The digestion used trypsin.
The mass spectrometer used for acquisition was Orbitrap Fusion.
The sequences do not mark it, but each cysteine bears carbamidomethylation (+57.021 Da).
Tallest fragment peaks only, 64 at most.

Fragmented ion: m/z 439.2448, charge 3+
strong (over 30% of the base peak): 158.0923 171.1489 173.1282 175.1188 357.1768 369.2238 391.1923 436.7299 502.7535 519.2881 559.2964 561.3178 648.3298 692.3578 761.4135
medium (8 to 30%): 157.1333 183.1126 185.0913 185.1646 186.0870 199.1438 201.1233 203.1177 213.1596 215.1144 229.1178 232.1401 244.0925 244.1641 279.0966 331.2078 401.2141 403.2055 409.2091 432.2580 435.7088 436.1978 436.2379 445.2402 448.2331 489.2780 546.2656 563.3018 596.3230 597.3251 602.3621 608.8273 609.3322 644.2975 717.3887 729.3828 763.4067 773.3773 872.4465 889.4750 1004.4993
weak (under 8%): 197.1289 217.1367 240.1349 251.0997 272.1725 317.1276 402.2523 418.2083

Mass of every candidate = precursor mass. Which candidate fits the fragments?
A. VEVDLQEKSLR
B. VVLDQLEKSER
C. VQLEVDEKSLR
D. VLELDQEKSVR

Result: B, VVLDQLEKSER. Number of matched b and y ions: 3 for A, 12 for B, 2 for C and 3 for D.

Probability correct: 99%
Identified fragments:
158.09	y1-NH3
171.15	a2
175.12	y1
185.16	int VL-CO
199.14	b2
201.12	int LD-CO
213.16	int VL
229.12	int LD
244.09	int DQ
357.18	int LDQ
391.19	y3
436.24	y7-H2O(2+)
436.73	y7-NH3(2+)
445.24	y7(2+)
502.75	y8(2+)
519.29	y4
559.30	y9(2+)
608.83	y10(2+)
609.33	y10(2+) M+1
648.33	y5
761.41	y6
872.45	y7-NH3
889.48	y7
1004.50	y8
Probably mixed in: NAMICIR (2+, m/z 439.22): b2 186.09, b3 317.13, y3 448.23, y4 561.32, y5 692.36